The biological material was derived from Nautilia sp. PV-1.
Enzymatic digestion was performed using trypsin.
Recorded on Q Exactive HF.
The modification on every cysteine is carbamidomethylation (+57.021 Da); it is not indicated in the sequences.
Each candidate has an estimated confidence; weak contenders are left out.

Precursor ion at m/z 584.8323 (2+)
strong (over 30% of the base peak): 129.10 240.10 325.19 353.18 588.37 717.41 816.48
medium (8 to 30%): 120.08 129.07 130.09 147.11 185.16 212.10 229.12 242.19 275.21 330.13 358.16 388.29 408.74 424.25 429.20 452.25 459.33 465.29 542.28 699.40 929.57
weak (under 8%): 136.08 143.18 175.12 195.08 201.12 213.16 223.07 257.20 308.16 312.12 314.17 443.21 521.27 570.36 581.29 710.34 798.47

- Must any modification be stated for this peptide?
  Yes, this peptide has cyclisation to pyroglutamate on the N-terminus.

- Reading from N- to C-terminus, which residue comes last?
  K (lysine).

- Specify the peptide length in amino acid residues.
  10 amino acid residues.

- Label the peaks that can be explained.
  y1 at 147.11, y2 at 275.21, y3 at 388.29, y4 at 459.33, y5 at 588.37, y6 at 717.41, y7 at 816.48, y7^2 at 408.74, y8 at 929.57, y8^2 at 465.29, b2 at 240.10, b3 at 353.18, b4 at 452.25, b5 at 581.29, b6 at 710.34, y1-18 at 129.10, y1-17 at 130.09, y2-18 at 257.20, y5-18 at 570.36, y6-18 at 699.40, y7-18 at 798.47, b2-17 at 223.07, a2 at 212.10, a3 at 325.19, a4 at 424.25, int. IV-28 at 185.16, int. VE-28 at 201.12, int. IV at 213.16, int. VE at 229.12, int. LK at 242.19, int. EEA-18 at 312.12, int. EAL at 314.17, int. EEA at 330.13, int. VEE at 358.16, int. VEEA at 429.20, int. EEAL at 443.21

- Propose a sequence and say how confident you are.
  1) (pyro)-QQIVEEALKK (prob. 99%)

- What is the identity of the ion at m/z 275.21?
  What appears at m/z 275.21 is y2, namely the last 2 residues (KK), charge 1+.